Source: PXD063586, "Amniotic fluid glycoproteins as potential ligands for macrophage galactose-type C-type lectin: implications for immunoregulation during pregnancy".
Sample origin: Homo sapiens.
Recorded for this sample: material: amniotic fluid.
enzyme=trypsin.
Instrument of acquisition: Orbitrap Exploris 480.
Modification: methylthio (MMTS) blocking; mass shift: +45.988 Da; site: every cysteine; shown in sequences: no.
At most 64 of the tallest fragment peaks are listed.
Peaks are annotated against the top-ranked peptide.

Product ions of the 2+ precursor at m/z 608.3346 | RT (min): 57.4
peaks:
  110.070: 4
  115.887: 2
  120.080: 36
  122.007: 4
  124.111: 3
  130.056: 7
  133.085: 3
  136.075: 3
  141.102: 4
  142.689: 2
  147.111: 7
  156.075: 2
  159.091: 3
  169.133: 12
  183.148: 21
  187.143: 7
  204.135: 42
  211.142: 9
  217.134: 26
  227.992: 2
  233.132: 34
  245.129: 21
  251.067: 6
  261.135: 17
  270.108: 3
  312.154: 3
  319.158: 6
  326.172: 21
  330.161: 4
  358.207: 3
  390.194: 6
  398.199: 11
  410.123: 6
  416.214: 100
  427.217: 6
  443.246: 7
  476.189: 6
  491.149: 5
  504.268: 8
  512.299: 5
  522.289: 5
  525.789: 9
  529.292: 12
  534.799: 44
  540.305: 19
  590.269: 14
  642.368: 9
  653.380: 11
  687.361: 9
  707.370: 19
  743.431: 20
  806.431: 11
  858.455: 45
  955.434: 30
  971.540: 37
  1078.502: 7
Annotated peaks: {"120.080": "Imm-F", "147.111": "y1", "183.148": "internal-PL-CO", "204.135": "y2", "211.142": "internal-PL", "217.134": "a2", "245.129": "b2", "270.108": "internal-PDG", "319.158": "y3", "326.172": "internal-PLD", "358.207": "b3", "398.199": "y4-H2O", "416.214": "y4", "427.217": "internal-PLDT", "525.789": "y10-H2O 2+", "529.292": "y5", "534.799": "y10 2+", "540.305": "internal-PLDTL", "687.361": "b6", "743.431": "y7", "858.455": "y8", "971.540": "y9"}
Top hit: FPLDTLIPDGK (0.99)
PTMs: none
Intensity explained: 65%
Bond coverage: 9 of 10
Source protein: Vascular endothelial growth factor receptor 1 (FLT1, P17948)
Organism: Homo sapiens
Precursor neutral mass: 1214.655 Da
Order not fixed by the main ion series: T5-L6